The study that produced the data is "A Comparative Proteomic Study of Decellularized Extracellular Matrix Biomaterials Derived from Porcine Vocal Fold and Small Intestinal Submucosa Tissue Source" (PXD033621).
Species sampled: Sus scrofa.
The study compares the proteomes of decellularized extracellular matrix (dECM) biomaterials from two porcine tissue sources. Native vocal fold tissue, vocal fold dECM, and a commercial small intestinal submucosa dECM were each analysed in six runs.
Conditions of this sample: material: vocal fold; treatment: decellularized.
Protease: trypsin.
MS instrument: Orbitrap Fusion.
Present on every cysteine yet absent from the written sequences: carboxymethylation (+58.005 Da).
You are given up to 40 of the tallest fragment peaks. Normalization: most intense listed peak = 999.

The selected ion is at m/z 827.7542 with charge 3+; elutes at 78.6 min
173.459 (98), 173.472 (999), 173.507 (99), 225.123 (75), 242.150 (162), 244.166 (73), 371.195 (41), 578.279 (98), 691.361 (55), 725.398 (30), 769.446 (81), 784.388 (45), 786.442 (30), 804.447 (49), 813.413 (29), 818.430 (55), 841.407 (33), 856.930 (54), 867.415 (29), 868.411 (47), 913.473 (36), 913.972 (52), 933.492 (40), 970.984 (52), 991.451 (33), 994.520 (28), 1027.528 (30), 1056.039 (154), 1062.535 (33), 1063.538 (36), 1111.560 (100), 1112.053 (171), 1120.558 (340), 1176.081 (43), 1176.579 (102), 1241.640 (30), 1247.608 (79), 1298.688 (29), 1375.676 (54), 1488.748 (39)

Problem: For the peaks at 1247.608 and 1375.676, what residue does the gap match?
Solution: Gap: 128.068 | Match: glutamine (Q) | Residue mass: 128.059

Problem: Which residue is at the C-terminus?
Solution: Lysine, K.

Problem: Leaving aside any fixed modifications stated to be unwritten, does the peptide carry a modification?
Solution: No.

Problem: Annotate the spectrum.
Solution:
225.12 b2-NH3
242.15 b2
371.20 b3
578.28 y5
691.36 y6
786.44 y7-H2O
804.45 y7
813.41 y14++
856.93 y15++
913.47 y16++
913.97 y16++ isotope
933.49 y8
970.98 y17++
1027.53 y18++
1056.04 y19++
1062.54 y9
1063.54 y9 isotope
1111.56 y20-H2O++
1112.05 y20-NH3++
1120.56 y20++
1176.08 y21-NH3++
1176.58 y21-NH3++ isotope
1247.61 y11
1375.68 y12
1488.75 y13

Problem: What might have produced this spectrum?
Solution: LQEGLDISHLQGQEELLSSQEK
Match probability: 99%

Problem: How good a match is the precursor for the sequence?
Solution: The computed m/z is 827.7538; the error is therefore +0.5 ppm.

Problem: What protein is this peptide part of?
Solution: Solute carrier family 12 member 2 (SLC12A2, A0A8D1UYF1), residues 912 to 933; number of other genes with the same peptide: 11.